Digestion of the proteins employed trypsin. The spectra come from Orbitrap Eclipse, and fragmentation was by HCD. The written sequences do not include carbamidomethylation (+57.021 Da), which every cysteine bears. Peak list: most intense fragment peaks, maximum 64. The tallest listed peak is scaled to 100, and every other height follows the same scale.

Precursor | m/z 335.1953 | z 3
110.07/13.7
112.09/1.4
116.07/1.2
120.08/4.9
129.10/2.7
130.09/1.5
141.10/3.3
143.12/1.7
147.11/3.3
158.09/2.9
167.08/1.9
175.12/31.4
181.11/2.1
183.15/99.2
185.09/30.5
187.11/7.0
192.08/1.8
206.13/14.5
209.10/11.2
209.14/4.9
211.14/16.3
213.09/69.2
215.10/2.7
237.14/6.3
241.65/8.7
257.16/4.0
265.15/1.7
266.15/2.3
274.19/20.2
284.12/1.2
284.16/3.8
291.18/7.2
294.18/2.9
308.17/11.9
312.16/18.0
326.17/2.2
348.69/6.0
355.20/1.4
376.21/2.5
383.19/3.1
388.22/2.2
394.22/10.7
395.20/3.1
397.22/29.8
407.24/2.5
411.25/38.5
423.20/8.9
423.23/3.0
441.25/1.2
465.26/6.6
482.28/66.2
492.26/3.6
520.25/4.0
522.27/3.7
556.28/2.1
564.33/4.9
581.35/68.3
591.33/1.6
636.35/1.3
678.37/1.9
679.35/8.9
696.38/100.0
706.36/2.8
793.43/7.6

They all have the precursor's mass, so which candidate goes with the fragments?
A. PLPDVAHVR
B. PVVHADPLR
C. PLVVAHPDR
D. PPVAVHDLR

The answer is A. The counts of b and y ions that match are 14 for A, 1 for B, 4 for C and 2 for D.

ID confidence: almost certain, 99%
Assignments: immonium H (110.07), immonium R-NH3 (112.09), y1-NH3 (158.09), y1 (175.12), int. AH-CO (181.11), a2 (183.15), int. PD-CO (185.09), int. DV-CO (187.11), y3 2+ (206.13), int. AH (209.10), int. HV-CO (209.14), b2 (211.14), int. PD (213.09), int. DV (215.10), int. HV (237.14), y4 2+ (241.65), y2-NH3 (257.16), y7 3+ (265.15), y2 (274.19), y5 2+ (291.18), int. VAH (308.17), int. PDV (312.16), int. LPD (326.17), y6 2+ (348.69), int. PDVA (383.19), y7-H2O 2+ (388.22), y3-NH3 (394.22), y7 2+ (397.22), int. VAHV (407.24), y3 (411.25), int. DVAH (423.20), b4 (423.23), y4-NH3 (465.26), y4 (482.28), int. PDVAH (520.25), y5-NH3 (564.33), y5 (581.35), y6-H2O (678.37), y6-NH3 (679.35), y6 (696.38), y7 (793.43)